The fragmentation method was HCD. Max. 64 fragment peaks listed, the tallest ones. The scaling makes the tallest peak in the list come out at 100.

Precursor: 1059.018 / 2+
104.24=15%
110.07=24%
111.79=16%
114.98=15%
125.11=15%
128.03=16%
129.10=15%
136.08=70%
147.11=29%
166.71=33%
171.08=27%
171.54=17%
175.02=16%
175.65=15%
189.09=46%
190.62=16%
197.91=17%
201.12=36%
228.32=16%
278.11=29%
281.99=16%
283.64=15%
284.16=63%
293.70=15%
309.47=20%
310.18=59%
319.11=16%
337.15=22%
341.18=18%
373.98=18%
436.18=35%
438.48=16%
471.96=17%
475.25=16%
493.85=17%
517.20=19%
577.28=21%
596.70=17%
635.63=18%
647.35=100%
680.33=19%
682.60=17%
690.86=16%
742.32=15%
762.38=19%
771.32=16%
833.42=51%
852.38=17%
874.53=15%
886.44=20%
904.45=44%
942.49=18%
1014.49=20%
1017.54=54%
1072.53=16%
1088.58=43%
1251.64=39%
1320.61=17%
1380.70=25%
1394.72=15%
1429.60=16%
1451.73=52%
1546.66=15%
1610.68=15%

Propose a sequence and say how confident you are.
STISGGYAEYALAADHTVYK
Est. probability: 99%

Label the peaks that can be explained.
110.07 = Imm-H; 129.10 = y1-H2O; 136.08 = Imm-Y; 147.11 = y1; 171.08 = b2-H2O; 189.09 = b2; 201.12 = int IS; 278.11 = int GGY; 284.16 = b3-H2O; 310.18 = y2; 647.35 = y5; 762.38 = y6; 833.42 = y7; 886.44 = y8-H2O; 904.45 = y8; 1017.54 = y9; 1088.58 = y10; 1251.64 = y11; 1380.70 = y12; 1451.73 = y13

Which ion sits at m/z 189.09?
m/z 189.09 is b2: the first 2 residues (ST), charge 1+.

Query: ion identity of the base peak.
m/z 647.35 corresponds to y5, i.e. the last 5 residues (HTVYK), charge 1+.

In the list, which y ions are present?
y1, y2, y5, y6, y7, y8, y9, y10, y11, y12 and y13.

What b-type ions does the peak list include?
b2.